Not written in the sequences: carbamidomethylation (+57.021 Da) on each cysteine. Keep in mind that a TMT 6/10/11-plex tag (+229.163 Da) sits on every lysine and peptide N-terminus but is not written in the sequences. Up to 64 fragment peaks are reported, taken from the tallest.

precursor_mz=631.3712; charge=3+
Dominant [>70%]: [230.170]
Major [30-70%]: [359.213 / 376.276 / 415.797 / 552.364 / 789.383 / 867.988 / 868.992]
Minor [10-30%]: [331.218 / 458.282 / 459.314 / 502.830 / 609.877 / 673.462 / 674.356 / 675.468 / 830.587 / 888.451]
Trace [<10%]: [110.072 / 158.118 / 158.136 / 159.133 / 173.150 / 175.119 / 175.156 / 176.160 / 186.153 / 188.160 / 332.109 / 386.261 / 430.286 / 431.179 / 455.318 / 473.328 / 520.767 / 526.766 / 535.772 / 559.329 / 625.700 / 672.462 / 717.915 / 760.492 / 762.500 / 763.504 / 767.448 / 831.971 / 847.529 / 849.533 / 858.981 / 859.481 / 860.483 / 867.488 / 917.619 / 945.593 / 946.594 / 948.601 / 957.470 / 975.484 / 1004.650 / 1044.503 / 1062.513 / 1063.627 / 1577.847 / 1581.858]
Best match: EVTDDVSSPKK (0.99)
Modifications: only the fixed ones
Elemental formula: C74[13C]12H145N16[15N]3O27
Theoretical neutral mass: 1891.0871 Da
Bond coverage: 9 of 10
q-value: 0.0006
Protein's organism: Mus musculus
Precursor neutral mass: 1891.092 Da
Order not fixed by the main ion series: P9-K10
Identified fragments: 230.170 intact tag, 331.218 a1, 332.109 int(TDD), 359.213 b1, 376.276 y1, 415.797 y3++, 430.286 a2, 431.179 int(VTDD), 455.318 int(PK), 458.282 b2, 459.314 y4++, 502.830 y5++, 552.364 y6++, 559.329 b3, 609.877 y7++, 625.700 prec-NH3+++, 674.356 b4, 717.915 y9++, 767.448 y10++, 789.383 b5, 830.587 y3, 888.451 b6, 917.619 y4, 957.470 b7-H2O, 975.484 b7, 1004.650 y5, 1044.503 b8-H2O, 1062.513 b8

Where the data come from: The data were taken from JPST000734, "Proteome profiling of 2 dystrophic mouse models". Sampled organism(s): Mus musculus. The peptides result from digestion with trypsin. Mass spectrometer: Q Exactive. Fragmentation method: HCD.